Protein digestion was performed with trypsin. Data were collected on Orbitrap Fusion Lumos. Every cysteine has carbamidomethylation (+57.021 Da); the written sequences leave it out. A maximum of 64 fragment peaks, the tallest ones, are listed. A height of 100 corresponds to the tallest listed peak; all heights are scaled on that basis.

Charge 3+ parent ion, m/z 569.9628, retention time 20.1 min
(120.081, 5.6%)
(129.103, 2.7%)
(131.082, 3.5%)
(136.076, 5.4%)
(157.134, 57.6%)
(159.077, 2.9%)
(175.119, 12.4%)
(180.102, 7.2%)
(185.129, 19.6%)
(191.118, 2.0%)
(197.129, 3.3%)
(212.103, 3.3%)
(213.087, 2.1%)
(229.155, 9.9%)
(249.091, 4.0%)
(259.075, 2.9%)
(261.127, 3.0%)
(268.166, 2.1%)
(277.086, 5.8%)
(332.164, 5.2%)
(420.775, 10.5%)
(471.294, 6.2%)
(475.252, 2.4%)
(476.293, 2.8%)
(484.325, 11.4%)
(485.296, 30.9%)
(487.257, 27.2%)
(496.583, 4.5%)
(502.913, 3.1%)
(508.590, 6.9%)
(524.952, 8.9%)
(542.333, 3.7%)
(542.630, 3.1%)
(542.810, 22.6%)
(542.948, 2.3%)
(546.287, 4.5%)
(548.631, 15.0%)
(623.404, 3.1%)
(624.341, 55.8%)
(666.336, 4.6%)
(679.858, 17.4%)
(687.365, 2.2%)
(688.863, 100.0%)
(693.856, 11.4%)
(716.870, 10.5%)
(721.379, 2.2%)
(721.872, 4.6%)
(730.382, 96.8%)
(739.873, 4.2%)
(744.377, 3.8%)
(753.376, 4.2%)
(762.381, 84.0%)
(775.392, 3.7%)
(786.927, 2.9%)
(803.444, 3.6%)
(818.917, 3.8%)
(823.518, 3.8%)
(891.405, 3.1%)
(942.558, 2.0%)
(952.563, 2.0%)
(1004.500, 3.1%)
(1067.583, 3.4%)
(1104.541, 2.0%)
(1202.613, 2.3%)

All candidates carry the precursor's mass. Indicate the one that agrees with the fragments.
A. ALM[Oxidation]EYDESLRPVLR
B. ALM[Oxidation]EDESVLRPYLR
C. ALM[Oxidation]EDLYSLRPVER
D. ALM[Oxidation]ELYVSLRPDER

A, sequence ALM[Oxidation]EYDESLRPVLR. Looking at matched b and y ions, we get 11 for A, 7 for B, 7 for C and 7 for D.

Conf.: 0.99
Peak assignments:
136.08 → imm Y
157.13 → a2
175.12 → y1
185.13 → b2
197.13 → PV internal
249.09 → M[Oxidation]E-CO internal
259.08 → M[Oxidation]E-H2O internal
261.13 → LM[Oxidation] internal
268.17 → b3-CH4SO
277.09 → M[Oxidation]E internal
332.16 → b3
420.78 → y7^2+
476.29 → y8-H2O^2+
484.33 → y4
485.30 → y8^2+
508.59 → y12^3+
542.81 → y9^2+
546.29 → y13^3+
548.63 → precursor-CH4SO^3+
623.40 → y5-NH3
624.34 → y10^2+
679.86 → y11-H2O^2+
688.86 → y11^2+
730.38 → y12-CH4SO^2+
753.38 → y12-H2O^2+
762.38 → y12^2+
786.93 → y13-CH4SO^2+
818.92 → y13^2+
823.52 → y7-NH3
952.56 → y8-NH3
1067.58 → y9-NH3